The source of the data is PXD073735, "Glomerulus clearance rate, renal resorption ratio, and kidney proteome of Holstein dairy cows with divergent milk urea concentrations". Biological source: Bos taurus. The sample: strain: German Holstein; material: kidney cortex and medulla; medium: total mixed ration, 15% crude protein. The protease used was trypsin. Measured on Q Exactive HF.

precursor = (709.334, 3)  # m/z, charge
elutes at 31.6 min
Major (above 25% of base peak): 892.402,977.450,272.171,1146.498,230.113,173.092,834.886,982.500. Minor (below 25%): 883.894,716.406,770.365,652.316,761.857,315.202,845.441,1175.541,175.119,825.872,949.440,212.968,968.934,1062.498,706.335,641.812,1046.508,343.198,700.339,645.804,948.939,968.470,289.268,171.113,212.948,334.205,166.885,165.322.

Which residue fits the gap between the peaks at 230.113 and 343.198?
The observed gap, 113.085, agrees with the residue mass of leucine or isoleucine (L/I), 113.084.

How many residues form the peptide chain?
18 amino acid residues.

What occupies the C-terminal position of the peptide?
R, arginine.

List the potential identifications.
TAGIDEQENWHEGKENIR (almost certain, 99%)

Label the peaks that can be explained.
171.113	int. GI
173.092	b2+
175.119	y1+
230.113	b3+
315.202	a4+
343.198	b4+
641.812	y10++
706.335	y11++
716.406	y6+
761.857	y12-NH3++
770.365	y12++
825.872	y13-H2O++
834.886	y13++
845.441	y7+
883.894	y14-NH3++
892.402	y14++
948.939	y15++
949.440	y15++ isotope
968.934	y16-NH3++
977.450	y16++
982.500	y8+

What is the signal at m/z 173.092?
m/z 173.092 is identified as b2+, representing the first 2 residues (TA), charge 1+.

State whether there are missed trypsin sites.
Number missed: 1, directly after K14.